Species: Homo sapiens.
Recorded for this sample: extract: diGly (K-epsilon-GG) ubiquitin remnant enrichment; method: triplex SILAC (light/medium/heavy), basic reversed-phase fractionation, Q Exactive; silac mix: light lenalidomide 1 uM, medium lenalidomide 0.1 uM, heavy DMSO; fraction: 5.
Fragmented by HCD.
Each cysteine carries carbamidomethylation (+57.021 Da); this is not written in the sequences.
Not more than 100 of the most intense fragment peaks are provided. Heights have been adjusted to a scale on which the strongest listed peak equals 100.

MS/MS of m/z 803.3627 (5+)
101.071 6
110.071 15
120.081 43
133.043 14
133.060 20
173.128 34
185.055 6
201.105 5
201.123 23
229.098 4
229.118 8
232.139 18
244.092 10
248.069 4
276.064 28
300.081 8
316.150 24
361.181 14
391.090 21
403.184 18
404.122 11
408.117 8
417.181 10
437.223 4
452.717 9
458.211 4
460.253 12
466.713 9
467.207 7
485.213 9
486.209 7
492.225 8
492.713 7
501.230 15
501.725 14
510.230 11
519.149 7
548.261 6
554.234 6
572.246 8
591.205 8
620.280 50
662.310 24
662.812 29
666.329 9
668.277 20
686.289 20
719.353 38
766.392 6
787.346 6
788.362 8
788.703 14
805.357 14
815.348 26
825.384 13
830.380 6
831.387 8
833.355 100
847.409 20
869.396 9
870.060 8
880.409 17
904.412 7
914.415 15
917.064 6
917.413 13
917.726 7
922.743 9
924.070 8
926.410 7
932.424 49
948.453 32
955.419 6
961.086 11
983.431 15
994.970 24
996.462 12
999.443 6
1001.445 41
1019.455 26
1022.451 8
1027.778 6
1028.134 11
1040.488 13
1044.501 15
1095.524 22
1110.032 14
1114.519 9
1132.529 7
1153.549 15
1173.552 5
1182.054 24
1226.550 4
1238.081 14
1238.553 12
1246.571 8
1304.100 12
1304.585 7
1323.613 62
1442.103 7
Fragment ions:
833.355: b7
1323.613: y11-NH3
932.424: b8
120.081: immonium F
1001.445: b9-H2O
719.353: y12 2+
173.128: internal SL-CO
662.812: y11-NH3 2+ isotope
276.064: internal DC
1019.455: b9
815.348: b7-H2O
994.970: y17 2+
662.310: y11-NH3 2+
316.150: internal SLD
1182.054: y21 2+
201.123: internal SL
391.090: internal DCD
668.277: b6-H2O
686.289: b6
914.415: b8-H2O
1153.549: y20 2+
1044.501: y18 2+
110.071: immonium H
501.230: b9-H2O 2+
805.357: a7
1110.032: y19 2+
133.043: immonium C(cam)
501.725: b9-NH3 2+
788.703: y21 3+ isotope
510.230: b9 2+
404.122: internal CDQ
961.086: y25 3+
417.181: b7 2+
244.092: internal DQ
1114.519: b10-H2O
466.713: b8 2+
869.396: y23 3+
485.213: b4
922.743: y24 3+
572.246: b5
788.362: y21 3+
229.118: y4-H2O 2+
1132.529: b10
467.207: b4-H2O
519.149: internal DCDQ
486.209: internal FHSN
101.071: immonium Q
554.234: b5-H2O
1027.778: y27 3+
201.105: internal PM-CO
1173.552: y21-NH3 2+
229.098: internal PM
458.211: b8-NH3 2+
248.069: internal DC-CO
Call: EAFHSNFVSLDCDQGSMVTQHGKPMFTQVCVEGR[Deamidated]L - 50%; EAFHSNFVSLDCDQGSMVTQHGKPMFTQ[Deamidated]VCVEGRL - 35%
The doubt is over which residue is modified.
From protein: LIM domain-binding protein 1 (LDB1, Q86U70)
Position in protein: 148-182
Organism: Homo sapiens
Measured neutral mass: 4011.777 Da